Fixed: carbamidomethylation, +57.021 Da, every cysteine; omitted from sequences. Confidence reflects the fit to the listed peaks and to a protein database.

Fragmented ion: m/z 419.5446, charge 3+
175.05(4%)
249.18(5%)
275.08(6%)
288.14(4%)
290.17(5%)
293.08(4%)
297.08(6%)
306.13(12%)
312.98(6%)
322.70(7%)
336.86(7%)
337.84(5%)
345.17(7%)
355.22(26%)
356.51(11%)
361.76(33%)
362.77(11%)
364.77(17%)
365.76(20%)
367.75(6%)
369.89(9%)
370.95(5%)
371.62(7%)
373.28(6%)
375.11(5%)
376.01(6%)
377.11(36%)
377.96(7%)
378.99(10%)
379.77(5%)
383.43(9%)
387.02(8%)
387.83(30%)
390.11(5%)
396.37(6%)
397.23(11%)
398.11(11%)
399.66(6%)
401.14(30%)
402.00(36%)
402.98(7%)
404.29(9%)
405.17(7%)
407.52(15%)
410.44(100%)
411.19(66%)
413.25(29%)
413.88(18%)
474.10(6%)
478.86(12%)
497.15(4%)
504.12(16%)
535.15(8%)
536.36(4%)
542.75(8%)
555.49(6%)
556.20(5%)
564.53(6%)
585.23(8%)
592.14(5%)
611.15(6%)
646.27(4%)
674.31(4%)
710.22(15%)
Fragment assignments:
585.23	y4
361.76	y5++ +H
478.86	y7++ +PH
398.11	b4
535.15	b5 +H
404.29	y3-H2O
413.88	p-H2O+++
Plausible peptides:
1. GDKPHHYQFK - 95%
Modifications: none
Molecular formula: C58H81N17O15
Monoisotopic mass: 1255.6098 Da
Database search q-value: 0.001
Source protein: UPF0098 protein YbcL (ybcL, P77368)
Protein positions: 133-142
Species: Escherichia coli
Observed mass: 1255.612 Da

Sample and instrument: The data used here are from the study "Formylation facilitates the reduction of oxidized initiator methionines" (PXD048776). The sample comes from Escherichia coli. The study asks how formylation or acetylation of initiator methionines affects their oxidation and their enzymatic reduction by methionine sulfoxide reductases. These two runs appear to be in vitro assays of a formylated MobB N-terminal substrate reduced by MsrA or by MsrB. Conditions of this sample: method: C18 nanoLC, Orbitrap Fusion Lumos, positive mode, DDA CID. Digestion was done with trypsin. Fragment ions were generated by CID. MS2 resolution: low (0.5 m/z tolerance).